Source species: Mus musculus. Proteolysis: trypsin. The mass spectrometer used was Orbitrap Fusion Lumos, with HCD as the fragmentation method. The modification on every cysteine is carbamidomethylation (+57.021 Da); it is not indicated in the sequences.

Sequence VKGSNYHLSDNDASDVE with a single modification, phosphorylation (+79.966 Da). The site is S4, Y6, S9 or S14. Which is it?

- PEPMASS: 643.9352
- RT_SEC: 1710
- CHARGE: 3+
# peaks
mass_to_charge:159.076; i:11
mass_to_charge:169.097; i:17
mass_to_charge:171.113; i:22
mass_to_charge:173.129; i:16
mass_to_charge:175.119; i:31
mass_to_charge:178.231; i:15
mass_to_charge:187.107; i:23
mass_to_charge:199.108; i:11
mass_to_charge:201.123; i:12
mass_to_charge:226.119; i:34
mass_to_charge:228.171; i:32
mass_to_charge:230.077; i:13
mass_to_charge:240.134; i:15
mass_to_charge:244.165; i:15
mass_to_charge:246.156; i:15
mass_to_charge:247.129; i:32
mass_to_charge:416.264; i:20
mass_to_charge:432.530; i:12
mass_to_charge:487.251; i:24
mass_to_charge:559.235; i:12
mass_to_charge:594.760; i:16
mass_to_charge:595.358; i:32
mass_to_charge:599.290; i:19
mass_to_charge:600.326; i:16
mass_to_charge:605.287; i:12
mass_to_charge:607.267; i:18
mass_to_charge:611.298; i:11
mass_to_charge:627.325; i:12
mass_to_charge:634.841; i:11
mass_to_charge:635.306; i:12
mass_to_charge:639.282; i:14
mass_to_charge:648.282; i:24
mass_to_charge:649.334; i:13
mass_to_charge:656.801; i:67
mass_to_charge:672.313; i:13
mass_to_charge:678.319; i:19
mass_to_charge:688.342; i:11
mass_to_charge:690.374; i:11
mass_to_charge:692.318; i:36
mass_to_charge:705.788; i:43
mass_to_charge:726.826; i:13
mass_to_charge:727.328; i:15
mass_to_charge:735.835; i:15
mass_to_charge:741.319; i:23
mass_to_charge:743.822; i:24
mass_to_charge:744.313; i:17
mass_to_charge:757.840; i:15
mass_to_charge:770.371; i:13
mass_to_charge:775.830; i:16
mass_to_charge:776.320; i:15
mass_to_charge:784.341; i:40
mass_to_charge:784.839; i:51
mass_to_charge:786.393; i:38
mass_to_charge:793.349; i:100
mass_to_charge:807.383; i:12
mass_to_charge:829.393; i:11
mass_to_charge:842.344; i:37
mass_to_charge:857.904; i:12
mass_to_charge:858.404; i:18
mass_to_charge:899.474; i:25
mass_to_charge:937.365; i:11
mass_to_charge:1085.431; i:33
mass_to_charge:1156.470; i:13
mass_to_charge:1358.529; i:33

Fits S9, not Y6: b6 at 649.334, b7 at 786.393 and b8 at 899.474. The ion evidence from b6 at 649.334, b7 at 786.393 and b8 at 899.474 matches a modified S9 and not a modification on S4. Modification at S9 explains b11(2+) at 648.282, b12(2+) at 705.788 and b13(2+) at 741.319; modification at S14 does not. With the modification at S9, the peptide reads VKGSNYHLS[+79.9663]DNDASDVE.

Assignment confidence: 0.99
Labelled peaks: b2 (228.171); y2 (247.129); b11-H3PO4(2+) (599.290); b11(2+) (648.282); b6 (649.334); b12-H3PO4(2+) (656.801); b13-H3PO4(2+) (692.318); b12(2+) (705.788); b14-H3PO4(2+) (735.835); b13(2+) (741.319); b14-H2O(2+) (775.830); b14-NH3(2+) (776.320); b7 (786.393); b15-H3PO4(2+) (793.349); b15(2+) (842.344); b8 (899.474)